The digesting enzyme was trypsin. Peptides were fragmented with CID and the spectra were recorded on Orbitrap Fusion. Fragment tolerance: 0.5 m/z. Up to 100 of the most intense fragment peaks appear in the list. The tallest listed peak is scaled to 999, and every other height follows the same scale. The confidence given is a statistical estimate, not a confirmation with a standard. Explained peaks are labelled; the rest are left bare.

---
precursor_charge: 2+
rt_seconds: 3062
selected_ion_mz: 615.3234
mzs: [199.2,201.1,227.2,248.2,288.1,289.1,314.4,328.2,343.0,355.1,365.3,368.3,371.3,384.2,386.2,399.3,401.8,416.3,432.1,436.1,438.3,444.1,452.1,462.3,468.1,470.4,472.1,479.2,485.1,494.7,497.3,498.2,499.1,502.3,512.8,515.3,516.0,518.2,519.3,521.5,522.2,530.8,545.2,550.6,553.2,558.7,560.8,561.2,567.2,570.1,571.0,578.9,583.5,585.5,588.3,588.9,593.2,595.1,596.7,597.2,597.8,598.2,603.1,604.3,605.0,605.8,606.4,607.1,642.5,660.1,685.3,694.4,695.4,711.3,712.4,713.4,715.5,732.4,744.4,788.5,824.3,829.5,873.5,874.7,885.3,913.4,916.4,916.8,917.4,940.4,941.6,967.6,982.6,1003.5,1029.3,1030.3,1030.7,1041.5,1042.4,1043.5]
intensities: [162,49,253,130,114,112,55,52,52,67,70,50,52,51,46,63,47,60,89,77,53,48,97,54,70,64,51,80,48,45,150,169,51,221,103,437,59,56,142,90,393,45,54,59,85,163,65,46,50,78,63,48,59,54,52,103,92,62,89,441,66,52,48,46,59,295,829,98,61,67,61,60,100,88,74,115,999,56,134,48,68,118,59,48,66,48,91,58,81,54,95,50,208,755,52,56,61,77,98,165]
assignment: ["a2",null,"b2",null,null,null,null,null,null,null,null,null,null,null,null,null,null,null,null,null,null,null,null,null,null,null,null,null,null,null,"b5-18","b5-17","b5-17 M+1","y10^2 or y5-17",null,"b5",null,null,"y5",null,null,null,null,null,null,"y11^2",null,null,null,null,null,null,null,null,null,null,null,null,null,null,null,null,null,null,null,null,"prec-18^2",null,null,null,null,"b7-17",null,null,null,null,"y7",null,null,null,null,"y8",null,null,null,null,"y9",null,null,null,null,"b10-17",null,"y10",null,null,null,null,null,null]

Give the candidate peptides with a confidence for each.
1. LLSSNPVSDAAR [99%]

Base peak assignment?
The peak at m/z 715.5 is y7: the last 7 residues (PVSDAAR), charge 1+.

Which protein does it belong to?
Carbohydrate kinase FGGY C-terminal domain-containing protein (AB1Y20_004797, A0AB34IXG6), residues 294 to 305.

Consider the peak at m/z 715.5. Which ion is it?
The peak at m/z 715.5 is the ion y7, which here means the last 7 residues (PVSDAAR), charge 1+.